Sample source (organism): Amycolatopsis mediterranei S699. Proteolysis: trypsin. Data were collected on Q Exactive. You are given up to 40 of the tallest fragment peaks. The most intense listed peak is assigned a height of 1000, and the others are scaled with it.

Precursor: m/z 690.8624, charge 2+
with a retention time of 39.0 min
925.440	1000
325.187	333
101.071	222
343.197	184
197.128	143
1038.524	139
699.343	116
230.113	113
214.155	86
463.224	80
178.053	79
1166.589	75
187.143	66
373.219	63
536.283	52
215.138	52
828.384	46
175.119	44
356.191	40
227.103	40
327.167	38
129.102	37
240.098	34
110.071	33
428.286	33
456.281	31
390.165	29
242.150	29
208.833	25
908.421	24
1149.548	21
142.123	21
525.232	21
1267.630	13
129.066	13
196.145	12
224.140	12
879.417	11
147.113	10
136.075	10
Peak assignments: [(101.071, "immonium Q"), (136.075, "immonium Y"), (175.119, "y1"), (187.143, "a2"), (197.128, "b2-H2O"), (214.155, "internal QL-CO"), (215.138, "b2"), (227.103, "internal PE"), (230.113, "internal TQ"), (242.150, "internal QL"), (325.187, "b3-H2O"), (343.197, "b3"), (356.191, "y3-NH3"), (373.219, "y3"), (390.165, "internal PEY"), (428.286, "a4"), (456.281, "b4"), (463.224, "y7²⁺"), (525.232, "internal YYPT"), (536.283, "y4"), (699.343, "y5"), (828.384, "y6"), (908.421, "y7-NH3"), (925.440, "y7"), (1038.524, "y8"), (1149.548, "y9-NH3"), (1166.589, "y9"), (1267.630, "y10")]
Candidates, best first:
1. ITQLPEYYPTR (prob. 99%)
Formula: C64H97N15O19; Monoisotopic mass: 1379.7085 Da; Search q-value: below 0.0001; Protein match: Histidine N-alpha-methyltransferase (egtD, A0A9R0UA68); Position in protein: 51-61; Organism: Amycolatopsis mediterranei; Measured neutral mass: 1379.710 Da; Order not fixed by the main ion series: P9-T10